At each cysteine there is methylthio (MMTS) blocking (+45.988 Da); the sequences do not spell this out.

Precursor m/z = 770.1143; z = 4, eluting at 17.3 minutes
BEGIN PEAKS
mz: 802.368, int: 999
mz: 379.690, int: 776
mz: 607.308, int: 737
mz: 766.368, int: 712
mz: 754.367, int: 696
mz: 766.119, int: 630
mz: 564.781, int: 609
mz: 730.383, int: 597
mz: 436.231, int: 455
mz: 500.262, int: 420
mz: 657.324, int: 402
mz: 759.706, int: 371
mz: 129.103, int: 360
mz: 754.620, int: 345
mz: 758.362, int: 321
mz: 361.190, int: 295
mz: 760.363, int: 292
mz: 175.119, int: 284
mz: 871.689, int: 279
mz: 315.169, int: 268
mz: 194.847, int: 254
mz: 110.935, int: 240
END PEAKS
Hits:
#1 HRTPHEIQEANSVDM[Oxidation]SALKDPQTDADR: 90%
Mods: oxidation on M15 | Precursor mass error: +0.4 ppm | Explained intensity: 47% | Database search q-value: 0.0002 | Species: Saccharomyces cerevisiae | Observed mass: 3076.428 Da
Explained peaks: y1 at 175.119, b5^2 at 315.169, y3 at 361.190, b6^2 at 379.690, b7^2 at 436.231, b8^2 at 500.262, b9^2 at 564.781, b11^2 at 657.324, b6 at 758.362, y7 at 802.368

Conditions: The biological material was derived from Saccharomyces cerevisiae. Recorded for this sample: material: mitochondria; method: Orbitrap Exploris 480, DDA positive mode. Digestion was done with trypsin.